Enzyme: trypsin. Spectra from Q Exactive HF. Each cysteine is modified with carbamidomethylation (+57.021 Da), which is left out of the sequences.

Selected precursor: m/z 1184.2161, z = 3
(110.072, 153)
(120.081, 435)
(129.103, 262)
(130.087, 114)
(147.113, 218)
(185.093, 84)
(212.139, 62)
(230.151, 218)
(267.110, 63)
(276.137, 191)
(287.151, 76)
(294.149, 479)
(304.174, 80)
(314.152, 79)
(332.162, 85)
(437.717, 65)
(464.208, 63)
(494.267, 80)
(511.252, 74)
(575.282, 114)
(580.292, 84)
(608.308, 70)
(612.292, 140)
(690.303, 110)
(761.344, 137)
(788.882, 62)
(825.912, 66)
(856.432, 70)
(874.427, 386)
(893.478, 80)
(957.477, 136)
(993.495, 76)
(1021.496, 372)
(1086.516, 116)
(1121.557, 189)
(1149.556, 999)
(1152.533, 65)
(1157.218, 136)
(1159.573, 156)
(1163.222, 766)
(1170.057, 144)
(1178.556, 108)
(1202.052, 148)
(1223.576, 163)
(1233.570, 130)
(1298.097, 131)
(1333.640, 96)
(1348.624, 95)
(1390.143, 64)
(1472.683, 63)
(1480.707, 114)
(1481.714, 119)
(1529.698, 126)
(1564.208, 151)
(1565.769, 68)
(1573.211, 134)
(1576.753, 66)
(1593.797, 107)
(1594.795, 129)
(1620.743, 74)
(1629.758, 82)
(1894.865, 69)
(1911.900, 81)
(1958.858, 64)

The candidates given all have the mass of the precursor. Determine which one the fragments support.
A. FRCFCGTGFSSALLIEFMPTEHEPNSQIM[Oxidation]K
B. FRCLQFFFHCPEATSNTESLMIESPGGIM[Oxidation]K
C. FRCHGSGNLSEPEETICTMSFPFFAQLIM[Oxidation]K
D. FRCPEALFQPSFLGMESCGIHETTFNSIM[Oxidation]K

Answer: D

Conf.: 0.99
Matched peaks: 110.07 imm. H, 120.08 imm. F, 129.10 y1-H2O, 130.09 y1-NH3, 147.11 y1, 185.09 internal-PS, 230.15 y2-CH4SO, 267.11 internal-HE, 276.14 y2-H2O, 287.15 b2-NH3, 294.15 y2, 304.17 b2, 314.15 internal-PSF-H2O, 332.16 internal-PSF, 437.72 b7++, 464.21 b3, 494.27 y4, 511.25 b8++, 575.28 b9++, 580.29 y10-CH4SO++, 608.31 y5, 612.29 y10++, 690.30 b5, 761.34 b6, 788.88 b13-NH3++, 825.91 b14++, 856.43 y7, 874.43 b7, 893.48 y8-CH4SO, 957.48 y8, 993.50 a8, 1021.50 b8, 1086.52 y9, 1121.56 a9, 1149.56 b9, 1159.57 y10-CH4SO, 1223.58 y10, 1333.64 b11, 1480.71 b12, 1481.71 b12 isotope, 1564.21 b27-NH3++, 1576.75 y14-CH4SO, 1593.80 b13, 1594.80 b13 isotope, 1620.74 b28-NH3++